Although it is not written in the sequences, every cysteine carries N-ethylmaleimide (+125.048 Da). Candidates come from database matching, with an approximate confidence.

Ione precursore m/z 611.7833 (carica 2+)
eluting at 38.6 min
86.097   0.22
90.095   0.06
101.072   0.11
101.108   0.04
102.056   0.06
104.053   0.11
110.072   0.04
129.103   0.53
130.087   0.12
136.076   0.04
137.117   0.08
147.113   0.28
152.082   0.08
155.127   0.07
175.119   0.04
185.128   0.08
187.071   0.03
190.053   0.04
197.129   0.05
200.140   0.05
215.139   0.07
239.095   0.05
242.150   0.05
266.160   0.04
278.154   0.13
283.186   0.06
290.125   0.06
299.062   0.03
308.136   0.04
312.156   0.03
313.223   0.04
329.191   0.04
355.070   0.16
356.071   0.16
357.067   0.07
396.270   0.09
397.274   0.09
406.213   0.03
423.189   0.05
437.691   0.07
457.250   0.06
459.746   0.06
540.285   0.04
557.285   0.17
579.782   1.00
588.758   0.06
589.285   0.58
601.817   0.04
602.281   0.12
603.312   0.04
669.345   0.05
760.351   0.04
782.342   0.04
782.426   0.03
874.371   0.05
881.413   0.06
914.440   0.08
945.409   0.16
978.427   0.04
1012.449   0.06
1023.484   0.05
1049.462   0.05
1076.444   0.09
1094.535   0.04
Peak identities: immonium L/I at 86.10, immonium K at 101.11, immonium E at 102.06, immonium M at 104.05, y(1)-H2O at 129.10, y(1)-NH3 at 130.09, y(1) at 147.11, b(1) at 190.05, y(2) at 278.15, y(4) at 406.21, b(7)^2 at 437.69, y(8)^2 at 459.75, prec-CH4SO^2 at 579.78, b(7) at 874.37, b(8)-CH4SO at 881.41, b(8) at 945.41, b(9)-CH4SO at 1012.45, b(9) at 1076.44
Peptide call: (ac)-M(ox)DRELNGAMK
Match confidence: 99%
Mods: acetylation on the N-terminus and oxidation on M1; Theoretical neutral mass: 1221.5482 Da; Mass error: +3.1 ppm; Intensity explained: 48%; Cleavages seen: 6 of 9; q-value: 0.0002; Source protein: Phosphotransferase (Hex-A, Q9W330); Location: 1-10; Measured neutral mass: 1221.552 Da; Order taken from the database: R3-N6

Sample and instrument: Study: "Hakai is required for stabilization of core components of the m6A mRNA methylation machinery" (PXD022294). Sample species: Drosophila melanogaster. Experimental condition: strain: S2R+; material: cells; silac mix: Hakai knockdown (heavy) vs lacZ control knockdown (light), forward. Proteins were proteolysed with trypsin. Fragmentation by HCD; spectra measured on Q Exactive Plus.